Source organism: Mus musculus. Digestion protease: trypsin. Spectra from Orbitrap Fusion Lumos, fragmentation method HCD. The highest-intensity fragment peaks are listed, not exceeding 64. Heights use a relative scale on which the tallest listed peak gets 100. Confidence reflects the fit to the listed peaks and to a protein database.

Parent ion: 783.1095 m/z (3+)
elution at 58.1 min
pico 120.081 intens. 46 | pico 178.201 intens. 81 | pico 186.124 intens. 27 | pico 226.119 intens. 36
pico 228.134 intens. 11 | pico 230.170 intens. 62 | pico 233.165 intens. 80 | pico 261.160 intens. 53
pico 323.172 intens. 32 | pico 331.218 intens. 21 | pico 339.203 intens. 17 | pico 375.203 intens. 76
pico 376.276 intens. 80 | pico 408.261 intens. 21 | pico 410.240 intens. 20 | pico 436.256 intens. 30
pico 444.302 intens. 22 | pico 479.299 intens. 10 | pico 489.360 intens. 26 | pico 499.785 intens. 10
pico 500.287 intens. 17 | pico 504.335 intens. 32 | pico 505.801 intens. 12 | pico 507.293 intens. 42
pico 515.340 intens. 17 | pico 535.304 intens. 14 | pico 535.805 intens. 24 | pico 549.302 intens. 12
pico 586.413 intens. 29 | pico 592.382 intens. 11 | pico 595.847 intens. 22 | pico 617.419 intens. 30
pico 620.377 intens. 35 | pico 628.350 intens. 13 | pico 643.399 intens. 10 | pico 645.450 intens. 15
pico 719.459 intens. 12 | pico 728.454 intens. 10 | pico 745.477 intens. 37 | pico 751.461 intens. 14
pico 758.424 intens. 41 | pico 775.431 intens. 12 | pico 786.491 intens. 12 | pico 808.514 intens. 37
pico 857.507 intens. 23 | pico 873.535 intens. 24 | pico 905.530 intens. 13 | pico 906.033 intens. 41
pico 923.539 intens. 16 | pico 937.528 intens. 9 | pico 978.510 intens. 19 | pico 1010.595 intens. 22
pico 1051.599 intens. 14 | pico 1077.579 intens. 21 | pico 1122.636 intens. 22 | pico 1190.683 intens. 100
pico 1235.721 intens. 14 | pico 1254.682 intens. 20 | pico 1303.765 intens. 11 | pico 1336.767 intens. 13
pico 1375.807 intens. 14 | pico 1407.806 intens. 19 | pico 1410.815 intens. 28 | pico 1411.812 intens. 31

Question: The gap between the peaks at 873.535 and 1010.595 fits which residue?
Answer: The spacing comes out at 137.060. That corresponds to histidine (H), residue mass 137.059.

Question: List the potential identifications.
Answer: FINVPPQIALPM(+15.99)HQQLQK(+229.16)
Confidence: 95%
Other possibilities: none close

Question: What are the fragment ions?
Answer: imm F = 120.081 | cleaved tag = 230.170 | a2 = 233.165 | b2 = 261.160 | internal-PPQ = 323.172 | internal-PQI = 339.203 | b3 = 375.203 | y1 = 376.276 | internal-PQIA = 410.240 | internal-PPQI = 436.256 | y2 = 504.335 | y6^2 = 505.801 | internal-PPQIA = 507.293 | y3 = 617.419 | internal-PPQIAL = 620.377 | y4-17 = 728.454 | y4 = 745.477 | y5 = 873.535 | y14-64^2 = 905.530 | y14^2 = 937.528 | y6 = 1010.595 | b11 = 1190.683 | y8 = 1254.682 | y9-64 = 1303.765

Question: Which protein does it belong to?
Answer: BRCA2 and CDKN1A-interacting protein (Bccip, Q9CWI3), residues 186 to 203.

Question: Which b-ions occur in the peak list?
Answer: b2, b3 and b11.

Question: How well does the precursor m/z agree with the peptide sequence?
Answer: A theoretical m/z of 783.1101 puts the error at -0.8 ppm.

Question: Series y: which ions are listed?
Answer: y1, y2, y3, y4, y5, y6, y8 and y14.